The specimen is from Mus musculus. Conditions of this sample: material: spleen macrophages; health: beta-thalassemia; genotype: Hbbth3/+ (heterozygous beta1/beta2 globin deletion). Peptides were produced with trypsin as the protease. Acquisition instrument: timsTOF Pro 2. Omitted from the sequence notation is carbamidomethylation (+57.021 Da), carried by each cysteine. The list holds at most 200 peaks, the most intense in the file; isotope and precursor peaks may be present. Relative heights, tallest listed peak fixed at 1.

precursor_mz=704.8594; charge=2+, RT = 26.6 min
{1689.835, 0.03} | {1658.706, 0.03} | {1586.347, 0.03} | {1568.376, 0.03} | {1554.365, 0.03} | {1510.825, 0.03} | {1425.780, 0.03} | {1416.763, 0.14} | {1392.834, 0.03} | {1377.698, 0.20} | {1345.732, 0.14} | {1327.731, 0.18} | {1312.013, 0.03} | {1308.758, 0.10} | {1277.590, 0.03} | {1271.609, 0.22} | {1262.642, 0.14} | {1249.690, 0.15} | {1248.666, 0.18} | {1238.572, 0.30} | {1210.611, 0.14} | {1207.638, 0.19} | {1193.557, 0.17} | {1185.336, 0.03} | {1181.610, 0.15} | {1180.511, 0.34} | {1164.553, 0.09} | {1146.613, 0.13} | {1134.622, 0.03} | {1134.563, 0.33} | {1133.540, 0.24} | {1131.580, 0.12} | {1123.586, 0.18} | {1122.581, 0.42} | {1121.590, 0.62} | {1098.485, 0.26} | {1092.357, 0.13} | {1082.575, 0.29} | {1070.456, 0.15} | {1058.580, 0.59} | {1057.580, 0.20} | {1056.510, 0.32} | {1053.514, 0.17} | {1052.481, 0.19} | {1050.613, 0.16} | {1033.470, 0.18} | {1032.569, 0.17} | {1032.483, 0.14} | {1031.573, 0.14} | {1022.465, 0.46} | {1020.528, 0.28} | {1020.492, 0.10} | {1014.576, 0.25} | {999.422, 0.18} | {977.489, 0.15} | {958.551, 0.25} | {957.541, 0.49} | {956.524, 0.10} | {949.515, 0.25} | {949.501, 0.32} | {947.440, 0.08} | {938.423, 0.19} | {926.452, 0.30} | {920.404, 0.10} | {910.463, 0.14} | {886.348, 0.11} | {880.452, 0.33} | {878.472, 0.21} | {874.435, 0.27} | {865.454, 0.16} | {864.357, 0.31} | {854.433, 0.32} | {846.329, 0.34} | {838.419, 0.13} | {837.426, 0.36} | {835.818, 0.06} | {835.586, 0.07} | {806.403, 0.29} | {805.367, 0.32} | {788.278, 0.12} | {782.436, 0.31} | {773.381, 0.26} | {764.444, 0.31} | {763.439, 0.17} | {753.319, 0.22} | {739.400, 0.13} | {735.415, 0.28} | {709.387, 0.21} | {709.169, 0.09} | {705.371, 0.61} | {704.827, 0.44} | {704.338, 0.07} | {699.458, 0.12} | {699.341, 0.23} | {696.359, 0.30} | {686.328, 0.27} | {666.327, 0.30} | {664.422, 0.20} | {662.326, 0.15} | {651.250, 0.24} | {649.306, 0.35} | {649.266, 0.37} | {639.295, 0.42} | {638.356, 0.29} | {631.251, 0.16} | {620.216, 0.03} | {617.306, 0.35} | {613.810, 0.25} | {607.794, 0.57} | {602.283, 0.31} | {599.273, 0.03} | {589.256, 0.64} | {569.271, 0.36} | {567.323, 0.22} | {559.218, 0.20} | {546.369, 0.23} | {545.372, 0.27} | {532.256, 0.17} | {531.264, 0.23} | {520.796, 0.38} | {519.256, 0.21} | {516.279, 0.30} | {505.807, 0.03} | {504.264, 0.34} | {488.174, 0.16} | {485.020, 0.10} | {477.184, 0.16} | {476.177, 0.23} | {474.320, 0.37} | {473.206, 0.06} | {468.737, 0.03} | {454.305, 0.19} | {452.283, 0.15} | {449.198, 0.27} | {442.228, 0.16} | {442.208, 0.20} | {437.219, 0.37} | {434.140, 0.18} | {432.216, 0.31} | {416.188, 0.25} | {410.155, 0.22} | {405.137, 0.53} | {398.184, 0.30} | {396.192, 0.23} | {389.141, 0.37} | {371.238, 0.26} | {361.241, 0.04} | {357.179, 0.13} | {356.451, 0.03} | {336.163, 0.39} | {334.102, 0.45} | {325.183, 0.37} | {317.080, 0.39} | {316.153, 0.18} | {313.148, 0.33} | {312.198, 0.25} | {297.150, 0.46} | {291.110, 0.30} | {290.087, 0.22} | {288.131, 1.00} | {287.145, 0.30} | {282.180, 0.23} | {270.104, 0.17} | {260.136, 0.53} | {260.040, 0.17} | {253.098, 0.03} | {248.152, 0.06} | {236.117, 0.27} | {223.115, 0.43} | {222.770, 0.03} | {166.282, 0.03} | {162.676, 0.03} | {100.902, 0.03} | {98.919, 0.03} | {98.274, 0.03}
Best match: TWTAADM(ox)AALITK
ID confidence: 0.99
Mass error: -1.8 ppm | Explained intensity: 13% | Bonds covered: 8 of 12
Marked peaks: 260.136 a2; 288.131 b2; 361.241 y3; 442.208 b4-18; 474.320 y4; 531.264 b5; 545.372 y5; 696.359 precursor-17^2; 763.439 y7; 846.329 b8-18; 864.357 b8; 878.472 y8; 949.501 y9; 1020.528 y10; 1121.590 y11